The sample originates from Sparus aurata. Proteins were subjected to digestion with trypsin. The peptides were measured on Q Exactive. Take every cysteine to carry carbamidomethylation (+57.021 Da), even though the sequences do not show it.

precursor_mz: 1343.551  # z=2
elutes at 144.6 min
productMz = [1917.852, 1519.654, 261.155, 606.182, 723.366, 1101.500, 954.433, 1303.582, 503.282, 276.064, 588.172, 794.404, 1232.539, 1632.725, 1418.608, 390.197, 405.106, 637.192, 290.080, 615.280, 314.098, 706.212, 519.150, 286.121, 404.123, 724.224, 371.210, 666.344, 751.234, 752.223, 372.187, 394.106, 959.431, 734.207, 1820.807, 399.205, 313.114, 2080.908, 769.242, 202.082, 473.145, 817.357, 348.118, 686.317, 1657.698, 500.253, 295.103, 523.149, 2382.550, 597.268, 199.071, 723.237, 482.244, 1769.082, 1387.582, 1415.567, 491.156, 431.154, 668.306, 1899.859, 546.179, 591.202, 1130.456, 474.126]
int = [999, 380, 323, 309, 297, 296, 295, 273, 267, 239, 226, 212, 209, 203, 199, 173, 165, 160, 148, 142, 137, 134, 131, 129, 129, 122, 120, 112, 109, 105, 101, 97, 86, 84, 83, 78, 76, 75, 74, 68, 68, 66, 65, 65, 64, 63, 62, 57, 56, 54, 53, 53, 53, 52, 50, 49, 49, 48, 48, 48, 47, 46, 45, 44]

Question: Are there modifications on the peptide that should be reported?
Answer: No, there is none to report.

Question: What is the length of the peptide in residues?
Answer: 24 residues.

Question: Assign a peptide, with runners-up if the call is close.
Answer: DCENSYPGMITDAMFCAGYLEGGK, 99%

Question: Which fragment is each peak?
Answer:
ion	m/z
y3	261.16
y4	390.20
y5	503.28
y6	666.34
y7	723.37
y8	794.40
y9	954.43
y10	1101.50
y11	1232.54
y12	1303.58
y13	1418.61
y14	1519.65
y15	1632.73
y17	1820.81
y18	1917.85
y18 2+	959.43
y19	2080.91
b2	276.06
b3	405.11
b4	519.15
b5	606.18
b6	769.24
y4-H2O	372.19
b5-H2O	588.17
b6-H2O	751.23
b6-NH3	752.22
a4	491.16
internal-NS	202.08
internal-PGM	286.12
internal-CE	290.08
internal-PGMI	399.21
internal-CEN	404.12
internal-PGMIT	500.25
internal-PGMITD	615.28

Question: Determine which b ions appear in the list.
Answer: b2, b3, b4, b5 and b6.